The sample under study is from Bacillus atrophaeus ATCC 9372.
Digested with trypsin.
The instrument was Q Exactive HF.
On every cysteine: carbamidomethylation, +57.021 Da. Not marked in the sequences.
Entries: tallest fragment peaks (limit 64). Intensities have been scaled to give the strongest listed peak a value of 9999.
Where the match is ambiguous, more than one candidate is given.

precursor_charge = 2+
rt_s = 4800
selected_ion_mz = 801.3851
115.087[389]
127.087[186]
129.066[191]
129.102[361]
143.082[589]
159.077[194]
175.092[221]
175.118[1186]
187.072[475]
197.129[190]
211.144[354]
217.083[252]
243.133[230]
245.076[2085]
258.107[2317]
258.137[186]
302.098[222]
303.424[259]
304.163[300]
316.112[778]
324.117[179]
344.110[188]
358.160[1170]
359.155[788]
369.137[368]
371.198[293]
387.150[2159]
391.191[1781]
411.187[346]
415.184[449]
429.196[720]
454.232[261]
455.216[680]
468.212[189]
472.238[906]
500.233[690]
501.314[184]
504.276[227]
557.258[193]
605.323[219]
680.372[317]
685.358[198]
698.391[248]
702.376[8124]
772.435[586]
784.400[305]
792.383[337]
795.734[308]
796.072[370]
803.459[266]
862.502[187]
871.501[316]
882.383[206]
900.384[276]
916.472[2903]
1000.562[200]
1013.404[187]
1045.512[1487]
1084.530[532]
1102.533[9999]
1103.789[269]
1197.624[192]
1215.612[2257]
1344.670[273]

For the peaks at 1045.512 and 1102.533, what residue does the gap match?
Subtraction gives 57.021, which matches the residue mass of glycine (G) (57.021).

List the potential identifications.
AADELGEDVPTISER
Probability: 99%

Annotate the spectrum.
1102.53 -> y10, 702.38 -> y6, 916.47 -> y8, 258.11 -> b3, 1215.61 -> y11, 387.15 -> b4, 245.08 -> internal DE, 391.19 -> y3, 1045.51 -> y9, 175.12 -> y1, 358.16 -> internal DEL, 472.24 -> a5, 359.16 -> a4, 316.11 -> internal ADE, 429.20 -> internal ADEL, 500.23 -> b5, 143.08 -> b2, 1084.53 -> y10-H2O, 187.07 -> internal AD, 415.18 -> internal DELG, 115.09 -> a2, 369.14 -> b4-H2O, 792.38 -> precursor-H2O++, 304.16 -> y2, 900.38 -> b9, 1344.67 -> y12, 217.08 -> internal SE, 243.13 -> internal EL, 504.28 -> y4, 302.10 -> internal GED, 605.32 -> y5, 882.38 -> b9-H2O, 159.08 -> internal AD-CO, 557.26 -> b6, 197.13 -> internal VP

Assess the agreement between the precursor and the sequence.
Compared with the calculated m/z (801.3863), the error amounts to -1.5 ppm.

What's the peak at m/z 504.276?
The peak at m/z 504.276 belongs to y4, i.e. the last 4 residues (ISER), charge 1+.